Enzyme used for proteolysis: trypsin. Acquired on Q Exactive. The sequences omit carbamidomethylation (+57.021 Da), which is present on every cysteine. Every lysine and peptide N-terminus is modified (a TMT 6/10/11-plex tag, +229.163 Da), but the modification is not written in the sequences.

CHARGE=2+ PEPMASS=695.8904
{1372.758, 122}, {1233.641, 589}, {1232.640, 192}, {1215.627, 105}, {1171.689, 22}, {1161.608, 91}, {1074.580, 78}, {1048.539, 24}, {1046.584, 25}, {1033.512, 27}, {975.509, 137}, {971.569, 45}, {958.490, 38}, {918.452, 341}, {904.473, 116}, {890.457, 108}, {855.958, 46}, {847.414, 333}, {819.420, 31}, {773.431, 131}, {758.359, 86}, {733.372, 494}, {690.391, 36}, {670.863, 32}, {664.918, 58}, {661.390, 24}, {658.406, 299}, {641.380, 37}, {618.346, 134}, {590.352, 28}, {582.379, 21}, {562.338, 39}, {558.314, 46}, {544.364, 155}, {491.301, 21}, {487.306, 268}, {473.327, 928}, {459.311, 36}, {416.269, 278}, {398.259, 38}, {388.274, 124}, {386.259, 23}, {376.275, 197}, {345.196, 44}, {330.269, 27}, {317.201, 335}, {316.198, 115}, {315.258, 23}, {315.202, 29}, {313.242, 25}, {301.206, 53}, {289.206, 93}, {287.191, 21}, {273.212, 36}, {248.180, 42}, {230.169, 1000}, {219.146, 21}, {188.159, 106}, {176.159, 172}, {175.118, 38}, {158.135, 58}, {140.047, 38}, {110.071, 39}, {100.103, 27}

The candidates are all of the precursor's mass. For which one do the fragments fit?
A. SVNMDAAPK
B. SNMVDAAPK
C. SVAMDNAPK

C (SVAMDNAPK).

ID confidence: 99%
What each peak is:
230.169: cleaved tag
473.327: y2
733.372: b5
918.452: b7
317.201: b1
847.414: b6
658.406: y4
416.269: b2
487.306: b3
376.275: y1
544.364: y3
975.509: y7
618.346: b4
773.431: y5
388.274: a2
904.473: y6
890.457: a7
289.206: a1
1074.580: y8
398.259: b2-H2O
958.490: y7-NH3
641.380: y4-NH3
459.311: a3
819.420: a6
590.352: a4